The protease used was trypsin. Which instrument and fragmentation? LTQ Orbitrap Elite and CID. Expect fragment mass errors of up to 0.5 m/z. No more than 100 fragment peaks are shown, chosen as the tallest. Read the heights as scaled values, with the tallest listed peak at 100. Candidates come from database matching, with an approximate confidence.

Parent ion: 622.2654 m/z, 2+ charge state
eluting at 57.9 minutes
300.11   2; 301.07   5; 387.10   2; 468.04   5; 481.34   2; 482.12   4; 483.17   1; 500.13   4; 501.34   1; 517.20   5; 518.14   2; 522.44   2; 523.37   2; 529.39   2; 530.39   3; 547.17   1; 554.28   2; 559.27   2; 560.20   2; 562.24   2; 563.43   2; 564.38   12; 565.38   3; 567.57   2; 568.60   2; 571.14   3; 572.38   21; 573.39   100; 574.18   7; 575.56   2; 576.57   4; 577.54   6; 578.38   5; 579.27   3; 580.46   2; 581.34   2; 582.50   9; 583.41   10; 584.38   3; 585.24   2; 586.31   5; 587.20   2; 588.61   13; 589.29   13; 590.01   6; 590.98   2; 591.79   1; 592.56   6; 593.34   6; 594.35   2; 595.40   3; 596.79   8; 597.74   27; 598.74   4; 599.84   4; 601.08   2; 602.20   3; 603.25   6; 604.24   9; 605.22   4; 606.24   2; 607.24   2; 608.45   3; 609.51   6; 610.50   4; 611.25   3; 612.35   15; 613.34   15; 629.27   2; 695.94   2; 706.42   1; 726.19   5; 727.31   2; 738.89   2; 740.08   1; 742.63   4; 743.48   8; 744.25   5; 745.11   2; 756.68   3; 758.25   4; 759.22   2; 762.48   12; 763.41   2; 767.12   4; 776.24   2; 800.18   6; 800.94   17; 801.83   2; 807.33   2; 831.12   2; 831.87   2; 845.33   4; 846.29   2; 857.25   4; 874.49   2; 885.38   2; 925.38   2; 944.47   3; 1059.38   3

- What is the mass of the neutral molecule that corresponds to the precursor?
  M = (m/z − 1.00728) × 2 = 1242.516 Da.

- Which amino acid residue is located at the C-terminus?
  Residue: lysine (K).

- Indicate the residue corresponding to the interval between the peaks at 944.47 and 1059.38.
  Measured gap 114.91 versus residue mass 115.03: a match to aspartate (D).

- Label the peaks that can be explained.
  b3 = 300.11, y3 = 301.07, y4 = 468.04, b5 = 500.13, y5-H3PO4 = 517.20, y5-H3PO4 iso1 = 518.14, parent-H3PO4^2 = 573.39, b6-H2O = 611.25, y6-H2O = 726.19, b7-H2O = 758.25, b7 = 776.24, b8-H3PO4 = 845.33, y8 = 944.47, y9 = 1059.38

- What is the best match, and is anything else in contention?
  SPDSLEFS(+79.97)PGK - 99%

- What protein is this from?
  480-kDa ankyrinG (Ank3, W6PPR4), residues 3034 to 3044.